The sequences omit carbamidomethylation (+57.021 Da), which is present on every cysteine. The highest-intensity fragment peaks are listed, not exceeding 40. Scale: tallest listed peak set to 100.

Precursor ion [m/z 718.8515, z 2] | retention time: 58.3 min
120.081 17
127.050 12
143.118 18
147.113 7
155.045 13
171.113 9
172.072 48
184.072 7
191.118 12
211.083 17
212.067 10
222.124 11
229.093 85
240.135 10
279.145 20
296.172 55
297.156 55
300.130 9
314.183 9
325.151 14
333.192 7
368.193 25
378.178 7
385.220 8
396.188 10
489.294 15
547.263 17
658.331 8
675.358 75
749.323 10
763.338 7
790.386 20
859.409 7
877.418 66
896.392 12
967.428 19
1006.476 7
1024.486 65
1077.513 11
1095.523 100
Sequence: GNGIAFSDGERWK (confidence 0.99)
Modified residues: none | Molecular formula: C63H93N19O20 | Calculated mass: 1435.6844 Da | Precursor error: +2.8 ppm | Matched intensity: 67% | Bond coverage: 10 of 12 | Source protein: Cytochrome P450 2F2 (Cyp2f2, P33267) | Organism: Mus musculus | Order taken from the database: G1-N2, G9-E10
Peak identities: Imm-F = 120.08 | internal-GI-CO = 143.12 | y1 = 147.11 | b2-NH3 = 155.05 | internal-GI = 171.11 | b2 = 172.07 | b3-H2O = 211.08 | b3-NH3 = 212.07 | b3 = 229.09 | b4-NH3 = 325.15 | y2 = 333.19 | b5-NH3 = 396.19 | y3 = 489.29 | y5-NH3 = 658.33 | y5 = 675.36 | y6 = 790.39 | y7-H2O = 859.41 | y7 = 877.42 | y8-H2O = 1006.48 | y8 = 1024.49 | y9-H2O = 1077.51 | y9 = 1095.52

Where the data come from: The sample analysed here came from Mus musculus. Proteomic comparison of isolated lung alveolar type 2 cells from postnatal day 21 mice. Mice carry the surfactant protein C I73T knock-in mutation, with or without AT2-specific Emc3 deletion, and are compared with controls. The aim is to see how Emc3 loss changes the proteome altered by the mutation. Recorded for this sample: strain: C57BL/6J; material: isolated lung alveolar type 2 cells; genotype: Sftpc I73T knock-in (I73T/CreERT). Protease used: trypsin. Instrument: Q Exactive HF; fragmentation: HCD.